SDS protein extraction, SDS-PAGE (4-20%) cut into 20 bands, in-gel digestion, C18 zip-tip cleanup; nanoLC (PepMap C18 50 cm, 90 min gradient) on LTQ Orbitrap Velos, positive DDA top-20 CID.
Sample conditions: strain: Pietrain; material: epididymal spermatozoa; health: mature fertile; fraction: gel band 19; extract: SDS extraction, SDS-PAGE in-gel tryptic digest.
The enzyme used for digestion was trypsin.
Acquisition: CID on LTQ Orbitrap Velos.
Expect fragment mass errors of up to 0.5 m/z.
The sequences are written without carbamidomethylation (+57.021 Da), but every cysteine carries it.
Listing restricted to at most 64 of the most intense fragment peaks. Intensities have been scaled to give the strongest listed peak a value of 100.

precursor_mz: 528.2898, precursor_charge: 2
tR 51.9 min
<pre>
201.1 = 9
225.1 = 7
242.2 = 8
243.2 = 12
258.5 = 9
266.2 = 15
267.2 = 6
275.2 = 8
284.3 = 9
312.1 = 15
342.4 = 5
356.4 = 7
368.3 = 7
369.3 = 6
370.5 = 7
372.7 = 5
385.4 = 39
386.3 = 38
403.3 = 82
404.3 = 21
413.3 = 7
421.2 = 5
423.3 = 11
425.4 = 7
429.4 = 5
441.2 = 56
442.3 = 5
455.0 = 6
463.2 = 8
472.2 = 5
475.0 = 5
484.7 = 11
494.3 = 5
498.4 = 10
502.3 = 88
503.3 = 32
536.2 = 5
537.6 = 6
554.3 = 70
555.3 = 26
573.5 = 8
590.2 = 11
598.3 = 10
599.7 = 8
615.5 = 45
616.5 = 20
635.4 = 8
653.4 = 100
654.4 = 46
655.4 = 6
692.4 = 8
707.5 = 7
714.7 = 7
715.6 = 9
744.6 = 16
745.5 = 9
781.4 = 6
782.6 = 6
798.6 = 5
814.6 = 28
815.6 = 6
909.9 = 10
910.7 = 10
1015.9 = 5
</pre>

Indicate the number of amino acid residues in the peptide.
It has 9 residues.

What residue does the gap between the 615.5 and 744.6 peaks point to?
Taking the difference yields 129.1, in agreement with glutamate (E), residue mass 129.0.

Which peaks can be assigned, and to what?
y2 275.2 | y3 403.3 | y4 502.3 | y5 615.5 | y6 744.6 | y6 2+ 372.7 | y7 2+ 429.4 | b3 312.1 | b4 441.2 | b5 554.3 | b6 653.4 | b7 781.4 | y3-H2O 385.4 | y5-NH3 598.3 | b4-H2O 423.3 | b5-H2O 536.2 | b6-H2O 635.4 | a3 284.3 | a4 413.3 | y3 M+1 404.3 | b4 M+1 442.3 | y4 M+1 503.3 | b5 M+1 555.3 | y5 M+1 616.5 | b6 M+1 654.4 | y6 M+1 745.5

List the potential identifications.
* [-17.0265]-QSIELVQQK | almost certain, 99%

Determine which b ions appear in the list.
b3, b4, b5, b6 and b7.

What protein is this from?
Hyaluronidase (SPAM1, A0A8D0XRK2), residues 167 to 175.

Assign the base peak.
The ion observed at m/z 653.4 is b6. It represents the first 6 residues (QSIELV), charge 1+.